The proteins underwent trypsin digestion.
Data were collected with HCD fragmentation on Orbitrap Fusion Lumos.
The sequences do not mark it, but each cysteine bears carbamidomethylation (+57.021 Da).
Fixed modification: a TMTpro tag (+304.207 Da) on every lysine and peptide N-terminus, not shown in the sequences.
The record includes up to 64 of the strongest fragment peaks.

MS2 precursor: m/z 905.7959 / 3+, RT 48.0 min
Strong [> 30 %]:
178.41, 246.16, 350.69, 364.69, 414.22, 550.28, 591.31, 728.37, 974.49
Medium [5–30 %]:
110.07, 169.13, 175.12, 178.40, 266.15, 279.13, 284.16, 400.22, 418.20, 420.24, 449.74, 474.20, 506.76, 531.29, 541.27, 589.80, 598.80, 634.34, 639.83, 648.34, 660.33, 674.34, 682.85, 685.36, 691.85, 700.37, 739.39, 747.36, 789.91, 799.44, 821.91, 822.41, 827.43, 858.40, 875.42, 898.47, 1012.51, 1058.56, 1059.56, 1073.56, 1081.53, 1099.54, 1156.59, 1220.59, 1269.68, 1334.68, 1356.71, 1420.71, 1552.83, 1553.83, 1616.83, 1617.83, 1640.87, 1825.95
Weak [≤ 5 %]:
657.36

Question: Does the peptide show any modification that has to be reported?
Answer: Yes: deamidation on N1 and oxidation on M13.

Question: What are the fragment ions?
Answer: 175.12 = y1+, 246.16 = y2+, 418.20 = y4+, 531.29 = y5+, 266.15 = y5++, 660.33 = y6+, 747.36 = y7+, 875.42 = y8+, 974.49 = y9+, 1073.56 = y10+, 1220.59 = y11+, 1420.71 = y13+, 1616.83 = y15+, 420.24 = b1+, 591.31 = b3+, 728.37 = b4+, 364.69 = b4++, 827.43 = b5+, 414.22 = b5++, 898.47 = b6+, 449.74 = b6++, 1012.51 = b7+, 506.76 = b7++, 1099.54 = b8+, 550.28 = b8++, 598.80 = b9++, 648.34 = b10++, 691.85 = b11++, 821.91 = b13++, 858.40 = y8-NH3+, 1156.59 = y11-CH4SO+, 1269.68 = y12-CH4SO+, 1356.71 = y13-CH4SO+, 1552.83 = y15-CH4SO+, 1081.53 = b8-H2O+, 541.27 = b8-H2O++, 589.80 = b9-H2O++, 639.83 = b10-NH3++, 682.85 = b11-H2O++, 739.39 = b12-H2O++, 700.37 = a4+, 799.44 = a5+, 284.16 = int. SPV, 110.07 = imm. H, 822.41 = b13++ isotope, 1553.83 = y15-CH4SO+ isotope, 1617.83 = y15+ isotope

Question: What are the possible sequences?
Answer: N(deam)GNHVANSPVSIM(ox)VVQSEIGDAR, 99%